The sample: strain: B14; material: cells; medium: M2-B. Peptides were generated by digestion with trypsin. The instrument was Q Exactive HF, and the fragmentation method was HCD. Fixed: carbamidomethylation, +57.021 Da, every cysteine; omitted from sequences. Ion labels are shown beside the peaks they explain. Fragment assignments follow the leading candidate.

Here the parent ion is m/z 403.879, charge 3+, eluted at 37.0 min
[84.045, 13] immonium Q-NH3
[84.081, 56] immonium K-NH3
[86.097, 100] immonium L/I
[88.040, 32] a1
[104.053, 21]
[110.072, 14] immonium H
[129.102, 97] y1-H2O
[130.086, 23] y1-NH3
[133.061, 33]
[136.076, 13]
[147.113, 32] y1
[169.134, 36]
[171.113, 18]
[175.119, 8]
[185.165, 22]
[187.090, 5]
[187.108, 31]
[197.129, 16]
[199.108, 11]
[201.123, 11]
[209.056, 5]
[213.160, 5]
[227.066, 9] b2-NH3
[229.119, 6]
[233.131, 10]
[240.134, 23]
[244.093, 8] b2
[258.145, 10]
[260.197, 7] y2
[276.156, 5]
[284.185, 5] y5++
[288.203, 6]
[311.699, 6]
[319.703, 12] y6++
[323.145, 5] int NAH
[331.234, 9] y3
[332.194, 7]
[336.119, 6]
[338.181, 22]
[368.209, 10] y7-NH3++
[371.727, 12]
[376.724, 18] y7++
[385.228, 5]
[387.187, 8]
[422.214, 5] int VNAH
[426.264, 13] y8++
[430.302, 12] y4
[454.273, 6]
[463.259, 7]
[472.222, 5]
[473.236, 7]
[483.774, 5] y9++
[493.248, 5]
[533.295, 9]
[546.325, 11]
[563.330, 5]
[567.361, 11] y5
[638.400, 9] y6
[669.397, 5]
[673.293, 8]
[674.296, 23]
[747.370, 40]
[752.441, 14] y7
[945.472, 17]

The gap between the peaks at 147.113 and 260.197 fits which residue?
A difference of 113.084 is observed; it matches leucine or isoleucine (L/I), residue mass 113.084.

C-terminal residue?
K = lysine.

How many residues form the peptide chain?
Length: 11 residues.

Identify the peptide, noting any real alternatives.
DQDVNAHVALK
Reliability: 0.99
Close rivals: none

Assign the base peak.
The signal at m/z 86.097 corresponds to immonium L/I, namely the immonium ion of leucine or isoleucine.

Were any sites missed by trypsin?
No, none.